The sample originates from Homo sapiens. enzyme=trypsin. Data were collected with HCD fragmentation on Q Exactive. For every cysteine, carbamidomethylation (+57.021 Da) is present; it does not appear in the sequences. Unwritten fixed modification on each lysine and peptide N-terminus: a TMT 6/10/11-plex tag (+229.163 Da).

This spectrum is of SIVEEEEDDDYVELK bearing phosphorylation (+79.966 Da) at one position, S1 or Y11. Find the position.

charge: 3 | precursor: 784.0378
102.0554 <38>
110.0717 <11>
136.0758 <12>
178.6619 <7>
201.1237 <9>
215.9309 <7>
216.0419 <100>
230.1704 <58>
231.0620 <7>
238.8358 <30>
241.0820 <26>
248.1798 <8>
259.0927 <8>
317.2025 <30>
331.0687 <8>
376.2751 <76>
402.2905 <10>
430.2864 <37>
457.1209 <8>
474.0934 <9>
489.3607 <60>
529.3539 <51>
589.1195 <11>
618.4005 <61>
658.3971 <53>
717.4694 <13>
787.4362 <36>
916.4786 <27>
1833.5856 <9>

It is Y11, and not S1, that fits b2 at 430.2864, b3 at 529.3539 and b4 at 658.3971. The modification is placed on Y11, which gives SIVEEEEDDDY[+79.9663]VELK.

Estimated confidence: 99%
Annotation: 376.2751 y1 +K, 489.3607 y2 +L, 618.4005 y3 +E, 717.4694 y4 +V, 317.2025 b1 +S, 430.2864 b2 +I, 529.3539 b3 +V, 658.3971 b4 +E, 787.4362 b5 +E, 916.4786 b6 +E, 402.2905 a2, 231.0620 internal-DD, 241.0820 internal-EE-H2O, 259.0927 internal-EE, 474.0934 internal-DDY[+79.9663], 589.1195 internal-DDDY[+79.9663], 102.0554 immonium E, 136.0758 immonium Y, 216.0419 immonium Y(ph), 230.1704 tag ion